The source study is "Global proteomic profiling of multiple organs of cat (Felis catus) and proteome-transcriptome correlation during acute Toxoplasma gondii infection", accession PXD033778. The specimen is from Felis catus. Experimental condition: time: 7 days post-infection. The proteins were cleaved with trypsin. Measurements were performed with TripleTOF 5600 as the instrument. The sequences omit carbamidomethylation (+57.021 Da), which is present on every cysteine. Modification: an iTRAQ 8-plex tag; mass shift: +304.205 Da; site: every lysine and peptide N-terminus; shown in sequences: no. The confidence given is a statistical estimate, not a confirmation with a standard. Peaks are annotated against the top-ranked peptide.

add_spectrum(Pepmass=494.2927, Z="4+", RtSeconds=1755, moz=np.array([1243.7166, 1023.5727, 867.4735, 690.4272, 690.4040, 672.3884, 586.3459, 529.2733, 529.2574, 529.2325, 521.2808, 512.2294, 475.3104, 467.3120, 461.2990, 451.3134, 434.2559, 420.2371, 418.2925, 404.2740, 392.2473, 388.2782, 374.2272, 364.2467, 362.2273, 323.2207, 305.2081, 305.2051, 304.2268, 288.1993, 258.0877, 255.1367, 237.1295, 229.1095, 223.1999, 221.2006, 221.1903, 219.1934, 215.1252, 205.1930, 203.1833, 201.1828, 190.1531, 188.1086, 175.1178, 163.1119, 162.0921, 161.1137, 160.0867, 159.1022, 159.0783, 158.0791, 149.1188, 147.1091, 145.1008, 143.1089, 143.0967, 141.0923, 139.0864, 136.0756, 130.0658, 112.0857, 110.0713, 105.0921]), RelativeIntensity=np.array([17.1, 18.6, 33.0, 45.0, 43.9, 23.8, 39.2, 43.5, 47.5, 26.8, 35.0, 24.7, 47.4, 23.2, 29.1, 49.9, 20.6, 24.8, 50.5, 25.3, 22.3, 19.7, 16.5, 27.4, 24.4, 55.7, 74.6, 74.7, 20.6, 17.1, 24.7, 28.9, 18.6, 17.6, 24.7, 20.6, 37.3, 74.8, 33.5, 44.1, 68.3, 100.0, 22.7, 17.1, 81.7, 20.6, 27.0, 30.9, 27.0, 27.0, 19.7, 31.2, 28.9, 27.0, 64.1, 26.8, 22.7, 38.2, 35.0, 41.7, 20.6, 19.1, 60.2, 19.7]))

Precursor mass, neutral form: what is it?
The expression (m/z − 1.00728) × 4 evaluates to 1973.142 Da.

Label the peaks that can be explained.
{"y1": 175.1178, "y4": 529.2574, "y7++": 586.3459, "b1": 418.2925, "b2": 475.3104, "b4": 690.4040, "y4-NH3": 512.2294, "b4-H2O": 672.3884, "imm(R-NH3)": 112.0857, "intact tag": 305.2081}

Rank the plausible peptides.
IGTNLPLKPCPR
Certainty: 0.99
Other candidates: none

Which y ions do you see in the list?
y1, y4 and y7.

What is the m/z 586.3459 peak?
m/z 586.3459 = y7++; the last 7 residues (PLKPCPR), charge 2+.

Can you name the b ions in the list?
b1, b2 and b4.